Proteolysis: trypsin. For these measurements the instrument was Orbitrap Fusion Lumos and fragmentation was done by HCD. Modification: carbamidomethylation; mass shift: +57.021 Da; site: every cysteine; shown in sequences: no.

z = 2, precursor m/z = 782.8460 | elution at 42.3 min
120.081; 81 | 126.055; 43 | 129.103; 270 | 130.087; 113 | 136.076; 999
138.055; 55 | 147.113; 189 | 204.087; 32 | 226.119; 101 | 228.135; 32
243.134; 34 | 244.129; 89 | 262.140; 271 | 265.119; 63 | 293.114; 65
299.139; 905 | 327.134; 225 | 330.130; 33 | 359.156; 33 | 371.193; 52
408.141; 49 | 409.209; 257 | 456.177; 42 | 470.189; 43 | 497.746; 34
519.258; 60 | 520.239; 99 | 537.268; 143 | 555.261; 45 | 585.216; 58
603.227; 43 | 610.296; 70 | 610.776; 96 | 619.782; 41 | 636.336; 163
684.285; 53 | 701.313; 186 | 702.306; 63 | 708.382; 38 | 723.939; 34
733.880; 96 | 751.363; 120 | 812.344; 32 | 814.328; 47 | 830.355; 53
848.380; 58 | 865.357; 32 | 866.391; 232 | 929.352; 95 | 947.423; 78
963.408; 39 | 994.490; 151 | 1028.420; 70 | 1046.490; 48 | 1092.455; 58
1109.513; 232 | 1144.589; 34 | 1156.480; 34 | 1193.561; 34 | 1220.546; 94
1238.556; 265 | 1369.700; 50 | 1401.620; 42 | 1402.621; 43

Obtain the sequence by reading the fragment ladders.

Charge 2+ and m/z 782.8460 put the neutral mass of the precursor at 1563.677 Da.

Beginning at water plus a proton (19.018), read the y ions from the C-terminus:
y1 147.113: +128.095 = K
y2 262.140: +115.027 = D
y3 409.209: +147.069 = F
y4 537.268: +128.059 = Q
y5 636.336: +99.068 = V
y6 751.363: +115.027 = D
y7 866.391: +115.028 = D
y8 994.490: +128.099 = K
y9 1109.513: +115.023 = D
y10 1238.556: +129.043 = E
y11 1401.620: +163.064 = Y
Beyond the last y ion, up to the whole peptide (MH+): 163.06 = Y

b series | from N-terminus | start H+ (1.007):
b2 327.134: +326.127 = possibly Y + Y
b3 456.177: +129.043 = E
b 814.328: +358.151 = a gap (residues unknown)
b 929.352: +115.024 = D
b 1028.420: +99.068 = V
b 1156.480: +128.060 = Q
Remainder from the last b ion to MH+ minus water: 390.19 = a gap (residues unknown)

The matching peptide is YYEDKDDVQFDK; 1563.673 Da is its calculated mass.

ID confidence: almost certain, 99%
Peak assignments:
120.081  imm(F)
129.103  y1-H2O
130.087  y1-NH3
136.076  imm(Y)
147.113  y1
228.135  int VQ
244.129  y2-H2O
262.140  y2
265.119  int YE-CO
293.114  int YE
299.139  a2
327.134  b2
330.130  int DDV
359.156  int DKD
408.141  int YED
409.209  y3
456.177  b3
497.746  y8 2+
519.258  y4-H2O
520.239  y4-NH3
537.268  y4
555.261  y9 2+
610.776  y10-H2O 2+
619.782  y10 2+
636.336  y5
701.313  y11 2+
751.363  y6
814.328  b6
848.380  y7-H2O
866.391  y7
929.352  b7
994.490  y8
1028.420  b8
1109.513  y9
1156.480  b9
1220.546  y10-H2O
1238.556  y10
1401.620  y11
1402.621  y11 13C